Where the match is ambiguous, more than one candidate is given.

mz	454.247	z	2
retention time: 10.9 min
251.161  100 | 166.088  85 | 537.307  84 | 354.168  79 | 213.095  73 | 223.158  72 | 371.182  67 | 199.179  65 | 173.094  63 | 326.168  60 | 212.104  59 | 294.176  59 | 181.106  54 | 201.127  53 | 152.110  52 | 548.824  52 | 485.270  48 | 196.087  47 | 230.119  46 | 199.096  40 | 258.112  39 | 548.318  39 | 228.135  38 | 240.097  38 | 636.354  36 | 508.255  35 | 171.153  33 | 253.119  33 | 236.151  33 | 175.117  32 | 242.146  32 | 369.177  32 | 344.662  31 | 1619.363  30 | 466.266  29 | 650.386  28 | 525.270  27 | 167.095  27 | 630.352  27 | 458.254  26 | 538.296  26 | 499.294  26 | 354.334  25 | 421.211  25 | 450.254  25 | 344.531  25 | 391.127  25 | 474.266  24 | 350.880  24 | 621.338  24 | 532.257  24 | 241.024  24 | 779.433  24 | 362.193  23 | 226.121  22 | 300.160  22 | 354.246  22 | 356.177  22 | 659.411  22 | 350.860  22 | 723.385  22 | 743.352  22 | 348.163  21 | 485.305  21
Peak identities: {"b2-H2O": 240.10, "b2": 258.11, "y2": 294.18, "b3-NH3": 354.17, "y4": 466.27, "b5-H2O": 525.27, "y5": 537.31, "y6": 650.39, "y7": 779.43}
Ranking:
1. QEIATAFK (confident)
Chemical formula: C41H66N10O13 | Matched intensity: 17% | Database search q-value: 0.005 | Precursor neutral mass: 906.479 Da

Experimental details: The sample: organism: Felis catus; health: feline mammary carcinoma. Digested with trypsin.